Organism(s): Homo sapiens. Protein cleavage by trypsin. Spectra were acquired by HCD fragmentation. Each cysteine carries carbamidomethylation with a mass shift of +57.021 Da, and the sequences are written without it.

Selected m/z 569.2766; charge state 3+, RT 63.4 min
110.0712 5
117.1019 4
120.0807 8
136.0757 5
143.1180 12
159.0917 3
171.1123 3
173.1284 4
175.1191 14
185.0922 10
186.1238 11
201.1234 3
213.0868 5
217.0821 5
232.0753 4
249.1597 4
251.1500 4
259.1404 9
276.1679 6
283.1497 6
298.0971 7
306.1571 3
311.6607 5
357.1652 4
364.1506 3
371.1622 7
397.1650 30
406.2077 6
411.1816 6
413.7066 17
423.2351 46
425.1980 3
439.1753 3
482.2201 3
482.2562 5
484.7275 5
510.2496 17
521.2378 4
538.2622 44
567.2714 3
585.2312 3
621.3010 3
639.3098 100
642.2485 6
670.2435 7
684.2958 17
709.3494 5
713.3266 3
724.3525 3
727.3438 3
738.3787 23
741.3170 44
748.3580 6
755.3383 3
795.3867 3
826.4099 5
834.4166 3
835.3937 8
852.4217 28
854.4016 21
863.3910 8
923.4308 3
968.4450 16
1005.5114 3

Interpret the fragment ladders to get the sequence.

The precursor ion at m/z 569.2766 carries charge 3+, so its neutral mass is 1704.808 Da.

y fragments, read from the C-terminus, starting with one water and one proton (19.018):
y1 175.1191: +156.1013 = R
y2 276.1679: +101.0488 = T
y3 423.2351: +147.0672 = F
y4 538.2622: +115.0271 = D
y5 639.3098: +101.0476 = T
y6 738.3787: +99.0689 = V
y7 852.4217: +114.0430 = N
End of the y ladder to MH+: 853.39 = residues left unassigned

b series, read from the N-terminus, beginning at a proton (1.007):
b ion 684.2958: +683.2885 = residues left unassigned
b ion 741.3170: +57.0212 = G
b ion 854.4016: +113.0846 = L/I
b ion 968.4450: +114.0434 = N

That gives (683.2885 Da)GLNVTDFTR; these steps do not settle the rest. Read L as L or I.

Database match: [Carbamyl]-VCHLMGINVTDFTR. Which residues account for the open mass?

683.2885 Da is [Carbamyl]-VC[Carbamidomethyl]HLM, whose residues add up to 683.288.
Whole peptide: calculated 1704.808 Da, measured 1704.808.

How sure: very high
Peak assignments: Imm-H = 110.0712; Imm-F = 120.0807; int(GI-CO) = 143.1180; int(GI) = 171.1123; int(VT-CO) = 173.1284; y1 = 175.1191; int(VT) = 201.1234; int(TD) = 217.0821; int(HL) = 251.1500; y2-NH3 = 259.1404; y2 = 276.1679; int(CH) = 298.0971; int(TDF) = 364.1506; b6++ = 371.1622; y3-NH3 = 406.2077; int(CHL) = 411.1816; y3 = 423.2351; b8++ = 484.7275; y4-NH3 = 521.2378; y4 = 538.2622; y5-H2O = 621.3010; y5 = 639.3098; b5 = 684.2958; a6 = 713.3266; y6 = 738.3787; b6 = 741.3170; a7 = 826.4099; y7-H2O = 834.4166; y7-NH3 = 835.3937; y7 = 852.4217; b7 = 854.4016; b8 = 968.4450